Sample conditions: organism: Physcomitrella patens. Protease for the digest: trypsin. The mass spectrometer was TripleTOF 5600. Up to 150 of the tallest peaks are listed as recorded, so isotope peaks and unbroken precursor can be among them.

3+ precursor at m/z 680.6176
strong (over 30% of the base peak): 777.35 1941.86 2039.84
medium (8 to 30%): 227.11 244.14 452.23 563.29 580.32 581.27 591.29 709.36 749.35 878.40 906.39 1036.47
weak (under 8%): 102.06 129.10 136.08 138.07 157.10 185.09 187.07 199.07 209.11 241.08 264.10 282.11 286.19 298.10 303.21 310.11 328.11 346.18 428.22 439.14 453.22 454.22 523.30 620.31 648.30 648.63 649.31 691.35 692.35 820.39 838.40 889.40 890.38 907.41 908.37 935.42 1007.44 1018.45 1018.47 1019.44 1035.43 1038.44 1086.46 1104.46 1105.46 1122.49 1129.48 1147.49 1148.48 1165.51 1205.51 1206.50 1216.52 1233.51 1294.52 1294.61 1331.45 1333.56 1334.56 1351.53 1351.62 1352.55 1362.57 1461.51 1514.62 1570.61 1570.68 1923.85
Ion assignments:
m/z 303.21: y2
m/z 523.30: y4
m/z 580.32: y5
m/z 709.36: y6
m/z 838.40: y7
m/z 244.14: b2
m/z 428.22: b4
m/z 591.29: b5
m/z 648.30: b6
m/z 777.35: b7
m/z 906.39: b8
m/z 1035.43: b9
m/z 129.10: y1-H2O
m/z 286.19: y2-NH3
m/z 563.29: y5-NH3
m/z 691.35: y6-H2O
m/z 346.18: y6-H2O²⁺
m/z 820.39: y7-H2O
m/z 454.22: y8-H3PO4²⁺
m/z 1036.47: y9-H3PO4
m/z 1165.51: y10-H3PO4
m/z 1514.62: y13-H3PO4
m/z 227.11: b2-NH3
m/z 1104.46: b10-H3PO4
m/z 1233.51: b11-H3PO4
m/z 1362.57: b12-H3PO4
m/z 620.31: a6
m/z 878.40: a8
m/z 1007.44: a9
m/z 2039.84: precursor
m/z 157.10: PS-CO internal
m/z 185.09: PS internal
m/z 187.07: GE internal
m/z 136.08: imm Y
m/z 692.35: y6-H2O M+1
m/z 1105.46: b10-H3PO4 M+1
Top candidate: SRPSYGEEES(+79.97)EEGGYRK - 0.99
PTMs: phosphorylation on S10
Elemental formula: C81H123N24O36P
Cleavages seen: 12 of 16
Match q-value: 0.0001
Order not shown by the fragments: S1-R2, P3-S4, G14-Y15, R16-K17